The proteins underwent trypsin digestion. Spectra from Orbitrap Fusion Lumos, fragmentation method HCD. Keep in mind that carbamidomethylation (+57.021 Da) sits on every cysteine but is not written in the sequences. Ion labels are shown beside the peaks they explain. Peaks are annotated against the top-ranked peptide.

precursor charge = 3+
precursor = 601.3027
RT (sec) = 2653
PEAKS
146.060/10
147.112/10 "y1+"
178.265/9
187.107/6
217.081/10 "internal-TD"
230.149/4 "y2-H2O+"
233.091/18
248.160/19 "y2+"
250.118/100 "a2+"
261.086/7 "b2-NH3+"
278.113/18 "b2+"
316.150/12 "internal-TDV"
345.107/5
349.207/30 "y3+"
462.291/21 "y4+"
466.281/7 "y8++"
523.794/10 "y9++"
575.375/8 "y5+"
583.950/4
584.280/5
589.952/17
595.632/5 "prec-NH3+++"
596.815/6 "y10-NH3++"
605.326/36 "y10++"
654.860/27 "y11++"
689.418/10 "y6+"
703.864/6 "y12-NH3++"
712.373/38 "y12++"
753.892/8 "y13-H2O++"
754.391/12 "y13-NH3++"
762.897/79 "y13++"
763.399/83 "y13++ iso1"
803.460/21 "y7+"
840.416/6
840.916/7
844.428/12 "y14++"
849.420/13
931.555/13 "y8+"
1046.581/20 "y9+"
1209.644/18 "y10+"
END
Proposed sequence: NYTDVYDKNNLLTTK - 0.99
Mods: none; Molecular formula: C79H124N20O28; Calculated mass: 1800.8894 Da; Mass error: -1.7 ppm; Intensity explained: 87%; Bonds covered: 14 of 14; Protein match: Guanine deaminase (GDA, A0A8I5MZX5); Measured neutral mass: 1800.886 Da; Order not shown by the fragments: none